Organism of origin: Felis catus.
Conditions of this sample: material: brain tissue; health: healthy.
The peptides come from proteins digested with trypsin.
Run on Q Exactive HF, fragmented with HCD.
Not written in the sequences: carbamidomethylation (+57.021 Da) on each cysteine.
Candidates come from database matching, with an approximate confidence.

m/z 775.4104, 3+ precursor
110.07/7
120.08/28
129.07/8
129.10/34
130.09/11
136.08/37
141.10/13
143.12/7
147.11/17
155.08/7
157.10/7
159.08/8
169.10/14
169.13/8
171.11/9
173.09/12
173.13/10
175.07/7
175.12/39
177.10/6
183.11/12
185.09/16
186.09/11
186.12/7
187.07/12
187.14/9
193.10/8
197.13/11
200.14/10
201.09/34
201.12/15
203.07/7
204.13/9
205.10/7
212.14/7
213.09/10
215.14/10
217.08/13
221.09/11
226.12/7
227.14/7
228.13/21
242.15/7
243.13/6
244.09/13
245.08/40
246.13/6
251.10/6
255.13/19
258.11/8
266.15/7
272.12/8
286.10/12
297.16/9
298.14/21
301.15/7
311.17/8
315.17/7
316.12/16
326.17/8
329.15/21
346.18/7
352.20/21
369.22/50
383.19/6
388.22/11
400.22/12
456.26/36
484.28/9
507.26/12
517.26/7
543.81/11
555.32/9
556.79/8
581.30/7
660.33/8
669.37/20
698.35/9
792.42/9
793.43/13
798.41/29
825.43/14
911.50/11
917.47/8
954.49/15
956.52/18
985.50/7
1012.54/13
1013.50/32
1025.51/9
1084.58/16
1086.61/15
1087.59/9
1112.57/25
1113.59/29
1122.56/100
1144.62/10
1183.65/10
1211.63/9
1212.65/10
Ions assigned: 175.07 [a2+] | 175.12 [y1+] | 203.07 [b2+] | 297.16 [internal-PAQ] | 298.14 [b3-H2O+] | 301.15 [internal-NVS] | 352.20 [y3-NH3+] | 369.22 [y3+] | 456.26 [y4+] | 507.26 [b10++] | 555.32 [y5+] | 556.79 [b11++] | 660.33 [b6+] | 669.37 [y6+] | 798.41 [y7+] | 911.50 [y8+] | 1012.54 [y9+] | 1013.50 [b10+] | 1112.57 [b11+] | 1113.59 [y10+] | 1183.65 [a12+] | 1211.63 [b12+] | 1212.65 [y11+]
Likeliest peptide: DSLTSRPAQGVVTTLENVSPPR (secure, 99%)
Mods: none | Intensity explained: 30% | Source protein: Fibronectin (FN1, A0ABI7ZUC0) | Residues: 1888-1909 | Measured neutral mass: 2323.209 Da